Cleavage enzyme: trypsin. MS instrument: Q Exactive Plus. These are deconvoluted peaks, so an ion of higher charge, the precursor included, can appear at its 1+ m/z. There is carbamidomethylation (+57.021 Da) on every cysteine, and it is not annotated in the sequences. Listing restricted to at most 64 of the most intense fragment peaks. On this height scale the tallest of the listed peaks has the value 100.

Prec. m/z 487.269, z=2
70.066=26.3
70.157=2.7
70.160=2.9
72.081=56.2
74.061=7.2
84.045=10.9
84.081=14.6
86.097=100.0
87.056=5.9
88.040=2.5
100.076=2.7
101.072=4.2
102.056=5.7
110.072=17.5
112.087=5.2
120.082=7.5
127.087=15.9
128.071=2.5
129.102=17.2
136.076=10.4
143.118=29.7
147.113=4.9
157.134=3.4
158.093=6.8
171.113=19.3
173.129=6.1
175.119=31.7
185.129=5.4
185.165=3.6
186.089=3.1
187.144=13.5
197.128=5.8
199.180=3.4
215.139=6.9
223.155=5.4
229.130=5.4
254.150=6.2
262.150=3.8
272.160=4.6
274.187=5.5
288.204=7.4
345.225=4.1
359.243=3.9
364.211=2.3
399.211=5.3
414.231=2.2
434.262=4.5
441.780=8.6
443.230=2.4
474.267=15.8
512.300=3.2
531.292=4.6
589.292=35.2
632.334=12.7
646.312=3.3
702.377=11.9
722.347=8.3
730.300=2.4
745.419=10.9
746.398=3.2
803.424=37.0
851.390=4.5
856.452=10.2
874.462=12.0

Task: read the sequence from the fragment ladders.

The precursor sits at m/z 487.269 with charge 2+, so the neutral mass is 972.523 Da.

y ions, from the C-terminus, starting at water plus a proton (19.018):
y1 175.119: +156.101 = R
y2 274.187: +99.068 = V
y3 345.225: +71.038 = A
y4 474.267: +129.042 = E
y5 589.292: +115.025 = D
y6 702.377: +113.085 = L/I
y7 803.424: +101.047 = T
y8 874.462: +71.038 = A
How far from the last y ion to MH+? 99.07 = V

b ions in order from the N-terminus, measured from a proton (1.007):
b2 171.113: +170.106 = a gap that fits A + V, or G + L/I (order open)
b3 272.160: +101.047 = T

The matching peptide is VATLDEAVR; 972.524 Da is its calculated mass. Note that the steps do not separate L from I.

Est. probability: 0.99
Labelled peaks: 72.081 [imm V] | 74.061 [imm T] | 84.045 [imm E-H2O] | 86.097 [imm L/I] | 88.040 [imm D] | 102.056 [imm E] | 112.087 [imm R-NH3] | 143.118 [a2] | 158.093 [y1-NH3] | 171.113 [b2] | 175.119 [y1] | 187.144 [TL-CO internal] | 197.128 [TL-H2O internal] | 215.139 [TL internal] | 254.150 [b3-H2O] | 272.160 [b3] | 274.187 [y2] | 345.225 [y3] | 474.267 [y4] | 589.292 [y5] | 702.377 [y6] | 803.424 [y7] | 856.452 [y8-H2O] | 874.462 [y8]